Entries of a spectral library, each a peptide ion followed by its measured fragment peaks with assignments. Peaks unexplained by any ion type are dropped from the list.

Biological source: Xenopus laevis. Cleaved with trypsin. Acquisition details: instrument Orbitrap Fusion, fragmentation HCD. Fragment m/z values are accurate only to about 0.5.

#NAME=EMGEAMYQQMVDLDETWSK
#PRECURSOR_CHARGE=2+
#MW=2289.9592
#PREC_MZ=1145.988
(129.04 | 733) [y1-H2O]
(136.13 | 999) [Imm-Y]
(147.15 | 511) [y1]
(234.08 | 482) [y2]
(260.98 | 337) [b2]
(518.09 | 370) [b5]
(650.19 | 488) [y5]
(765.23 | 699) [y6]
(766.40 | 343) [y6+i]
(878.25 | 613) [y7]
(940.27 | 337) [b8]
(1092.52 | 608) [y9]
(1223.44 | 654) [y10]
(1224.38 | 472) [y10+i]
(1298.33 | 490) [b11]
(1351.44 | 443) [y11]
Posterior probability: 99%

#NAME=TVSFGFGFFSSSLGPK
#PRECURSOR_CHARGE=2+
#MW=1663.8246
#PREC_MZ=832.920
(129.07 | 188) [y1-H2O]
(173.09 | 999) [a2]
(201.06 | 525) [b2]
(270.02 | 250) [b3-H2O]
(288.08 | 277) [b3]
(301.15 | 275) [y3]
(414.23 | 137) [y4]
(417.14 | 56) [b4-H2O]
(474.14 | 61) [b5-H2O]
(501.31 | 113) [y5]
(588.23 | 167) [y6]
(589.22 | 81) [y6+i]
(621.11 | 62) [b6-H2O]
(675.23 | 362) [y7]
(676.33 | 117) [y7+i]
(822.31 | 440) [y8]
(823.37 | 227) [y8+i]
(969.34 | 246) [y9]
(970.41 | 180) [y9+i]
(1026.38 | 892) [y10]
(1027.36 | 559) [y10+i]
(1173.44 | 337) [y11]
(1174.46 | 213) [y11+i]
(1230.44 | 559) [y12]
(1231.47 | 431) [y12+i]
(1377.62 | 164) [y13]
(1378.62 | 139) [y13+i]
(1464.52 | 304) [y14]
(1465.55 | 248) [y14+i]
Posterior probability: 99%

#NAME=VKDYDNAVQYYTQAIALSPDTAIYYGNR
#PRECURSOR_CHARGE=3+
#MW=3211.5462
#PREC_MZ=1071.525
(136.04 | 214) [Imm-Y]
(672.18 | 209) [y5]
(673.02 | 115) [y5+i]
(785.34 | 110) [y6]
(806.30 | 119) [b7]
(821.47 | 169) [b14-H2O(2+)]
(830.48 | 356) [b14(2+)]
(856.26 | 108) [y7]
(905.22 | 124) [b8]
(922.41 | 87) [b16(2+)]
(957.36 | 175) [y8]
(1033.48 | 96) [b9]
(1062.42 | 102) [b19-NH3(2+) or b19-H2O(2+)]
(1169.37 | 999) [y10]
(1170.38 | 758) [y10+i]
(1196.56 | 95) [b10]
(1238.40 | 83) [y11-H2O]
(1256.44 | 685) [y11]
(1257.38 | 505) [y11+i]
(1359.46 | 89) [b11]
(1360.59 | 65) [b11+i]
(1369.49 | 299) [y12]
(1435.49 | 103) [y25(2+)]
(1440.54 | 317) [y13]
(1441.60 | 259) [y13+i]
Posterior probability: 99%